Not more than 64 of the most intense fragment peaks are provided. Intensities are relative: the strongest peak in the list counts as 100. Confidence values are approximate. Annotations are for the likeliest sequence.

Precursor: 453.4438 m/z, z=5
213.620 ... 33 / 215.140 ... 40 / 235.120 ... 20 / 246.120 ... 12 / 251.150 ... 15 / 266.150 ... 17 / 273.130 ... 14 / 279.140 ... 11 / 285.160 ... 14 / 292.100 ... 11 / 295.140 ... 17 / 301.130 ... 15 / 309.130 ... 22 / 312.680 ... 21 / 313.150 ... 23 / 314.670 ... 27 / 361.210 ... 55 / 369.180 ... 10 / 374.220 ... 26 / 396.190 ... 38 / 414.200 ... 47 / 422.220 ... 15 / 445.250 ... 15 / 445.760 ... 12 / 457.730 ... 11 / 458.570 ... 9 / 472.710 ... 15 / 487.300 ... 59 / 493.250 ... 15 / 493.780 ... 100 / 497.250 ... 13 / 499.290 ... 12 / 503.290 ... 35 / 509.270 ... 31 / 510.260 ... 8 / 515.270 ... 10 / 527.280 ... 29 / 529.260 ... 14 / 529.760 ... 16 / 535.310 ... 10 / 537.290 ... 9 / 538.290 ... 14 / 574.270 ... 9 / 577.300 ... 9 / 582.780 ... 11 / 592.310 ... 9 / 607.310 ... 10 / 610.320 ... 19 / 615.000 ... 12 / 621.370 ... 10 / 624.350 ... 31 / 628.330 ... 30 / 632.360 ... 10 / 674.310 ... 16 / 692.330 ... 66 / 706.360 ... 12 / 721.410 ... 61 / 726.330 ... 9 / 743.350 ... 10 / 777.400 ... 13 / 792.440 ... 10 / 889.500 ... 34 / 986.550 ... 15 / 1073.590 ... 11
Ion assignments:
374.220  y3 +QAR
487.300  y4 +L
624.350  y5 +H
312.680  y5++
721.410  y6 +P
361.210  y6++
792.440  y7 +A
889.500  y8 +P
445.250  y8++
986.550  y9 +P
493.780  y9++
1073.590  y10 +S
537.290  y10++
458.570  y12+++ +HY
515.270  y14+++ +VA
285.160  b3 +LNG
422.220  b4 +H
610.320  y11-NH3++
266.150  internal PPA
309.130  internal NGH
Peptide matches:
1) LNGHLANVAHYSPPAPHLQAR (very strong, 99%)
Mods: none | Elemental formula: C101H155N33O27 | Calculated mass: 2262.1770 Da | Precursor mass error: +2.5 ppm | Bonds covered: 12 of 20 | Organism: Rattus norvegicus | Observed mass: 2262.183 Da | Residues the ladder does not order: L1-G3, L5-N7, V8-A9, H10-Y11, Q19-R21

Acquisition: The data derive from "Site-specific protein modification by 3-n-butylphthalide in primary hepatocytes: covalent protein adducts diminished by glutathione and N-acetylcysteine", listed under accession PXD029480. Species: Rattus norvegicus. The digesting enzyme was trypsin. The data come from Q Exactive HF-X.